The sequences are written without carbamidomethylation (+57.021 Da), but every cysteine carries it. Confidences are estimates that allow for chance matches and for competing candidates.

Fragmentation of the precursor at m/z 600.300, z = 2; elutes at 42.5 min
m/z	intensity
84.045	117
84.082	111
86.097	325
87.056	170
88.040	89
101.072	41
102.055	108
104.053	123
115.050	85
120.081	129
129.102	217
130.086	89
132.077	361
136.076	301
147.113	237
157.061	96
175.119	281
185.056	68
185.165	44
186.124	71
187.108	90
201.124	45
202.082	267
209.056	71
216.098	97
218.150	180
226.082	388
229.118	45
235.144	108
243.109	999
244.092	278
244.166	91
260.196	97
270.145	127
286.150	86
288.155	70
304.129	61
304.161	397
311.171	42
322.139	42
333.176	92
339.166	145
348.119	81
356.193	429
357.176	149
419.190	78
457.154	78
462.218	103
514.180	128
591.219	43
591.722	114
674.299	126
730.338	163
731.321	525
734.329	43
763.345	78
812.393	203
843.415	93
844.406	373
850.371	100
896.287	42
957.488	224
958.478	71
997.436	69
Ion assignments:
imm(E-H2O) 84.045
imm(K-NH3) 84.082
imm(L/I) 86.097
a(1) 87.056
imm(D) 88.040
imm(Q) 101.072
imm(E) 102.055
y(1)-H2O 129.102
y(1)-NH3 130.086
y(1) 147.113
y(2)-NH3 201.124
y(2) 218.150
b(2)-NH3 226.082
b(2) 243.109
y(3) 333.176
b(3)-NH3 339.166
b(3) 356.193
int(PDEN(+0.98)) 457.154
y(4) 462.218
y(6) 674.299
y(7) 731.321
y(8) 844.406
y(9) 957.488
First choice: NQLLGPDEN(+0.98)AK (near certain)
PTMs: deamidation on N9; Elemental formula: C50H82N14O20; Calculated mass: 1198.5830 Da; Backbone bonds with an ion: 8 of 10; Protein match: Tyrosine-protein phosphatase non-receptor type 6 (PTPN6, P29350); Protein's organism: Homo sapiens; Observed mass: 1198.585 Da; Order not fixed by the main ion series: N1-Q2, P6-D7

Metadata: The sample was obtained from Homo sapiens. Proteomic profiling of human erythropoiesis, with erythroid cells differentiated in culture from umbilical cord blood progenitors and sampled at seven stages of differentiation. Proteins were quantified label-free across the differentiation time course. Conditions of this sample: material: cord blood-derived erythroid cells; method: label-free, Q Exactive. The sample was digested using trypsin. Fragmentation type: HCD.